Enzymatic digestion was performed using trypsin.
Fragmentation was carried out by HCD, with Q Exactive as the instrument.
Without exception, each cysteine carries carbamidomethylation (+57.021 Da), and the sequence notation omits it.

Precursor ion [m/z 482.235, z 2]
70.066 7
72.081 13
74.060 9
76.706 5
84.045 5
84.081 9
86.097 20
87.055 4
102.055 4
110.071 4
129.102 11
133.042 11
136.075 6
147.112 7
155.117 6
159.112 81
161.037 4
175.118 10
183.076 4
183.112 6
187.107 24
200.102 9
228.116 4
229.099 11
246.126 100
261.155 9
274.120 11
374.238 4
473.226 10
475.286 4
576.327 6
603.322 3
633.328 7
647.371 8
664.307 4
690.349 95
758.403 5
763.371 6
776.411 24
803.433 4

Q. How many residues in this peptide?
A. The peptide is 9 residues long.

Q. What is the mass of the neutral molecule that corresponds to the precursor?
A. Applying (m/z − 1.00728) × 2 yields 962.455 Da.

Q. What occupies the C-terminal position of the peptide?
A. R (arginine).

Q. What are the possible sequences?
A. CIGGSNSIR (confidence 98%)

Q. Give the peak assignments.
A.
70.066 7 unknown
72.081 13 unknown
74.060 9 unknown
76.706 5 unknown
84.045 5 unknown
84.081 9 unknown
86.097 20 immonium L/I
87.055 4 immonium N
102.055 4 unknown
110.071 4 unknown
129.102 11 unknown
133.042 11 a1
136.075 6 unknown
147.112 7 unknown
155.117 6 unknown
159.112 81 unknown
161.037 4 unknown
175.118 10 y1
183.076 4 unknown
183.112 6 unknown
187.107 24 unknown
200.102 9 unknown
228.116 4 unknown
229.099 11 unknown
246.126 100 a2
261.155 9 unknown
274.120 11 b2
374.238 4 unknown
473.226 10 parent-H2O++
475.286 4 unknown
576.327 6 unknown
603.322 3 unknown
633.328 7 y6
647.371 8 unknown
664.307 4 unknown
690.349 95 y7
758.403 5 unknown
763.371 6 unknown
776.411 24 unknown
803.433 4 y8

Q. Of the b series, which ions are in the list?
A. b2.